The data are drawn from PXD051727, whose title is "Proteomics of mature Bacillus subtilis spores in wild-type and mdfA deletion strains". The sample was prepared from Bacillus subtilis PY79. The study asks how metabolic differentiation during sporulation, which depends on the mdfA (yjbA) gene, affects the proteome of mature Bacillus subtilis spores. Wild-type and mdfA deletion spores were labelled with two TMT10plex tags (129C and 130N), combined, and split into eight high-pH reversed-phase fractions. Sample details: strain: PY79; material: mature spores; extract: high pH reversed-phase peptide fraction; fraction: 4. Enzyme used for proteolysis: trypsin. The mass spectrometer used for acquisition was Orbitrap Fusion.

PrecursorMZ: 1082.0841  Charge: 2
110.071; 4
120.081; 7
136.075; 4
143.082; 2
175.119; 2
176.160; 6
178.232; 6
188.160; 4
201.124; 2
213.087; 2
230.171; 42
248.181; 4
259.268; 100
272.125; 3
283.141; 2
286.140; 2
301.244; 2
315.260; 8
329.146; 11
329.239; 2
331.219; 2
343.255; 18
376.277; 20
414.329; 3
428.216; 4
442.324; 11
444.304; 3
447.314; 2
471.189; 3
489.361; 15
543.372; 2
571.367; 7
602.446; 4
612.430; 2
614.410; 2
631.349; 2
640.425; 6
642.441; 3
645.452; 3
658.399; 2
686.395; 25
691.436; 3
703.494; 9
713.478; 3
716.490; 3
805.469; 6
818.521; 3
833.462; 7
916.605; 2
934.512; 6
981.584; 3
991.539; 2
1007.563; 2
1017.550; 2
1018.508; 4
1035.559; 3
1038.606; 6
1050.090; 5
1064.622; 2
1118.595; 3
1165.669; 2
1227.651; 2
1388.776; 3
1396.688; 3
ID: [TMT6plex]-LVEN[Deamidated]FTTM[Oxidation]YDTILK[TMT6plex] (0.99)
Calculated monoisotopic mass: 2162.1587 Da
Precursor error: -2.3 ppm
Share of listed intensity explained: 51%
Bonds covered: 13 of 13
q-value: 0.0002
Protein match: Large ribosomal subunit protein uL1 (rplA, Q06797)
Position in protein: 185-198
Species: Bacillus subtilis
Interpreted peaks:
Imm-F 120.08
Imm-Y 136.08
whole tag 230.17
a1 315.26
b1 343.26
y1 376.28
a2 414.33
b2 442.32
y2 489.36
a3 543.37
b3 571.37
y3 602.45
a4 658.40
b4 686.40
y4 703.49
a5 805.47
y5 818.52
b5 833.46
b6 934.51
y6 981.58
a7 1007.56
b7-H2O 1017.55
b7 1035.56
parent-CH4SO(2+) 1050.09
y7-CH4SO 1064.62
b8-CH4SO 1118.60
y8-CH4SO 1165.67
b10-CH4SO 1396.69